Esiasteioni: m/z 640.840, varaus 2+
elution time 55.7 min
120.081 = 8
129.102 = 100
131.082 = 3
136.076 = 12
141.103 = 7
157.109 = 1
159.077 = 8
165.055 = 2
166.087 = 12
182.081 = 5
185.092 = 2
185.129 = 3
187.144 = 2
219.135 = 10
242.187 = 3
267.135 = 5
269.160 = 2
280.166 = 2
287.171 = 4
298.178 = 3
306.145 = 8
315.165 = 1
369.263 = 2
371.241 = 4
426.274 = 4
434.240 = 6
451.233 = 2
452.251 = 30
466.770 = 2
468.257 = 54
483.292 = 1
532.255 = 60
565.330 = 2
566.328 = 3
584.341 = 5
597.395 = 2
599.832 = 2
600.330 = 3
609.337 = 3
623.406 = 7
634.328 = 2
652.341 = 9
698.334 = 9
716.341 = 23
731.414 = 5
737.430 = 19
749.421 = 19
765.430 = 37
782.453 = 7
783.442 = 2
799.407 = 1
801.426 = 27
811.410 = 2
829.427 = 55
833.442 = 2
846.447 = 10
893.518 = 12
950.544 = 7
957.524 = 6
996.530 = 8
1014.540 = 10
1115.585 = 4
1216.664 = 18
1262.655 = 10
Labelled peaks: 166.087: y1, 267.135: y2, 452.251: y4, 565.330: y5, 749.421: y7, 532.255: b4, 716.341: b6, 829.427: b7, 957.524: b8, 1014.540: b9, 1115.585: b10, 306.145: y3-H2O, 434.240: y4-H2O, 731.414: y7-H2O, 846.447: y8-H2O, 468.257: b4-CH4SO, 652.341: b6-CH4SO, 698.334: b6-H2O, 765.430: b7-CH4SO, 811.410: b7-H2O, 893.518: b8-CH4SO, 950.544: b9-CH4SO, 996.530: b9-H2O, 801.426: a7, 131.082: int. GT-CO, 159.077: int. GT, 185.092: int. PS, 242.187: int. IK, 269.160: int. KGT-H2O, 280.166: int. PSI-H2O, 287.171: int. KGT, 298.178: int. PSI, 426.274: int. PSIK, 483.292: int. PSIKG, 584.341: int. PSIKGT, 120.081: immonium F
Possible identities:
- RM[Oxidation]LDPSIKGTF (99%)
PTMs: oxidation on M2; Calculated monoisotopic mass: 1279.6595 Da; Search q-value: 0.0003; Protein: Methionine adenosyltransferase 2 subunit beta (MAT2B, Q9NZL9); Residues: 238-248; Protein's organism: Homo sapiens; Neutral mass: 1279.665 Da; Order not shown by the fragments: R1-D4, P5-S6

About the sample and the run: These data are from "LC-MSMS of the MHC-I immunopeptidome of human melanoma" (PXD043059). The biological material was derived from Homo sapiens. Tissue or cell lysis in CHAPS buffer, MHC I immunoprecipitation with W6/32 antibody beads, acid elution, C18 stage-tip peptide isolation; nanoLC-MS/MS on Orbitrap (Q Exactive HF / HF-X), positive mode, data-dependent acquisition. Experimental condition: extract: MHC class I immunoprecipitated peptides. No digest: the peptides were measured without adding a protease.